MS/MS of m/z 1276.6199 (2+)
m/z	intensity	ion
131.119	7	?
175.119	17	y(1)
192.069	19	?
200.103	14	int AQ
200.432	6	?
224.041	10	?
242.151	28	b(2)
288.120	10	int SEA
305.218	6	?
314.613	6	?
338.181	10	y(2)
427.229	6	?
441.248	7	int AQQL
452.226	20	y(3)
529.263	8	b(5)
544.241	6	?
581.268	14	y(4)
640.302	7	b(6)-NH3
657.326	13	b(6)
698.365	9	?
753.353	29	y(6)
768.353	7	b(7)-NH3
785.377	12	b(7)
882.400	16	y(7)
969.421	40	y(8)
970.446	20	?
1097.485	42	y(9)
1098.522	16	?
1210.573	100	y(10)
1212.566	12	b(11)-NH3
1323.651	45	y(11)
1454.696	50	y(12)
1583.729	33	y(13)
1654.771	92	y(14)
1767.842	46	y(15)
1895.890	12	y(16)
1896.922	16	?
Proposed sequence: LQSEAQQLAEMILQSETAENYR
Certainty: secure, 99%
Not ruled out: n/a
Formula: C107H174N30O40S; Theoretical neutral mass: 2551.2224 Da; Intensity explained: 84%; Bonds covered: 17 of 21; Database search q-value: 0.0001; Source protein: Regulatory protein YlbF (ylbF, O34412); Protein's organism: Bacillus subtilis; Measured neutral mass: 2551.225 Da; Order not fixed by the main ion series: L1-Q2, S3-A5, T17-A18

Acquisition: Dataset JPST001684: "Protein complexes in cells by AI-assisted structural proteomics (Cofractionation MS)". The sample originates from Bacillus subtilis subsp. subtilis str. 168. Conditions of this sample: strain: 168. Proteins were subjected to digestion with trypsin. Tandem mass spectra were obtained on Q Exactive.